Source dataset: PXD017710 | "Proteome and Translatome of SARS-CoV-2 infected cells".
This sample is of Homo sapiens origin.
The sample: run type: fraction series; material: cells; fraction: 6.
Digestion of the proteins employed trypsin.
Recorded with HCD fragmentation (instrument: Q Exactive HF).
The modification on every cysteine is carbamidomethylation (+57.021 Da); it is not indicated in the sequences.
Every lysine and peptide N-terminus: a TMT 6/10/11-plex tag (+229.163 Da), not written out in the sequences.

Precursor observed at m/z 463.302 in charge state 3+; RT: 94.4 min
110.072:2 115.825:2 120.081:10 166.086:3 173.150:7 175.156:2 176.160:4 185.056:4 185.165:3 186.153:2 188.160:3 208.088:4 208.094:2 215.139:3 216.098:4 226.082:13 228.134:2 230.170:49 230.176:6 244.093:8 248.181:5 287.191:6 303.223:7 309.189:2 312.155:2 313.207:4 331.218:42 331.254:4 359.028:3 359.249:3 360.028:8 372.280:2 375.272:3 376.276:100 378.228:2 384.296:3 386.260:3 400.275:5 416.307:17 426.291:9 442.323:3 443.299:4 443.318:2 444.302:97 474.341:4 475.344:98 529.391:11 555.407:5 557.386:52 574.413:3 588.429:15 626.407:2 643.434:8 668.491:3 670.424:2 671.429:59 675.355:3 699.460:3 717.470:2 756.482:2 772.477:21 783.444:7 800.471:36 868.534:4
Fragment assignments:
* 376.276 = y_1 +K
* 475.344 = y_2 +V
* 588.429 = y_3 +L
* 717.470 = y_4 +E
* 331.218 = b_1 +T
* 444.302 = b_2 +L
* 557.386 = b_3 +I
* 671.429 = b_4 +N
* 800.471 = b_5 +E
* 359.249 = y_1-NH3
* 699.460 = y_4-H2O
* 426.291 = b_2-H2O
* 783.444 = b_5-NH3
* 303.223 = a_1
* 416.307 = a_2
* 529.391 = a_3
* 643.434 = a_4
* 772.477 = a_5
* 216.098 = int NE-CO
* 226.082 = int NE-H2O
* 228.134 = int IN
* 244.093 = int NE
* 230.170 = tag ion
Proposed sequence: TLINELVK [99%]
Mods: only the fixed ones | Chemical formula: C58[13C]8H116N12[15N]2O17 | Monoisotopic mass: 1386.8852 Da | Matched intensity: 82% | Cleavages seen: 7 of 7 | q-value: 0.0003 | Source protein: Cytoplasmic dynein 1 heavy chain 1 (DYNC1H1, Q14204) | Location: 4450-4457 | Measured neutral mass: 1386.884 Da